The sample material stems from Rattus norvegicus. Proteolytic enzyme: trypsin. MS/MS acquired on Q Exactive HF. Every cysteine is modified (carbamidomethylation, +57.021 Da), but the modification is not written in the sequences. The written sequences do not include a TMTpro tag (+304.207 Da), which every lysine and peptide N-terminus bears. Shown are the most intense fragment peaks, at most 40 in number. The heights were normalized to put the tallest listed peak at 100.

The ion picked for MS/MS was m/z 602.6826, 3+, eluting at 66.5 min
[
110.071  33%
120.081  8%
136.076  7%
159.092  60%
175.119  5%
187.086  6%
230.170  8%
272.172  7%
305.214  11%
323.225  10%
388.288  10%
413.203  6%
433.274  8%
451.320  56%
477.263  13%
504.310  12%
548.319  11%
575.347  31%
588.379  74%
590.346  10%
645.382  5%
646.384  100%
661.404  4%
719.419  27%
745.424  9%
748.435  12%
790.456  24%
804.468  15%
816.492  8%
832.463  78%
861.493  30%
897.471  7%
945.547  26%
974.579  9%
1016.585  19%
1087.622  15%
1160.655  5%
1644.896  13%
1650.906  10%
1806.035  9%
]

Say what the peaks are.
  451.32 y1 +K
  588.38 y2 +H
  719.42 y3 +M
  790.46 y4 +A
  861.49 y5 +A
  974.58 y6 +L
  1160.66 y7 +W
  433.27 b1 +Q
  504.31 b2 +A
  575.35 b3 +A
  646.38 b4 +A
  832.46 b5 +W
  945.55 b6 +L
  1016.59 b7 +A
  1087.62 b8 +A
  804.47 a5
  1806.04 p
  110.07 imm H
  159.09 imm W
  305.21 intact tag

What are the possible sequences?
  QAAAWLAAMHK	very high, 99%

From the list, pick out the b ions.
b1, b2, b3, b4, b5, b6, b7 and b8.